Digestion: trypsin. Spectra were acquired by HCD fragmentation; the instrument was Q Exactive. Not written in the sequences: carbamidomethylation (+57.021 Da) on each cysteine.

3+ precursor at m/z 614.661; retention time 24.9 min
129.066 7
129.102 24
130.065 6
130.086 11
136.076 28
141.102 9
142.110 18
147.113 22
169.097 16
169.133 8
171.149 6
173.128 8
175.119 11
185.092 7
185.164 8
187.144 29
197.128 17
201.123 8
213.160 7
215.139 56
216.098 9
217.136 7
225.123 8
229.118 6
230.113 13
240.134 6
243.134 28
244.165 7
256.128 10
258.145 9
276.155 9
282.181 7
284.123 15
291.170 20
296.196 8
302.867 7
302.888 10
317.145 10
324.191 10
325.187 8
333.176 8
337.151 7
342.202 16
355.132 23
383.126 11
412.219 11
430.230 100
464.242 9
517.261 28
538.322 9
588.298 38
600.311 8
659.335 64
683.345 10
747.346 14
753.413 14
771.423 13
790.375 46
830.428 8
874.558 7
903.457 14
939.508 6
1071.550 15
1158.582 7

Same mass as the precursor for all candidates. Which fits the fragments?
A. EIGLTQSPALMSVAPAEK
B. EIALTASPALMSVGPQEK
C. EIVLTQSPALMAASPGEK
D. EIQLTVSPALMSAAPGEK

Option C, EIVLTQSPALMAASPGEK. Number of matched b and y ions: 4 for A, 3 for B, 15 for C and 12 for D.

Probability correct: 0.99
Ion assignments:
y1	147.11
y2	276.16
y3	333.18
y4	430.23
y5	517.26
y6	588.30
y7	659.34
y8	790.38
y9	903.46
y11	1071.55
y12	1158.58
b2	243.13
b3	342.20
b7	771.42
b9	939.51
y1-H2O	129.10
y1-NH3	130.09
y2-H2O	258.15
y4-H2O	412.22
b2-H2O	225.12
b3-H2O	324.19
b5-H2O	538.32
b7-H2O	753.41
a2	215.14
internal PA-CO	141.10
internal PA	169.10
internal SP	185.09
internal IV-CO	185.16
internal IV	213.16
internal QS	216.10
internal TQ	230.11
internal SPA	256.13
internal PAL	282.18
internal PGE	284.12
internal TQS	317.15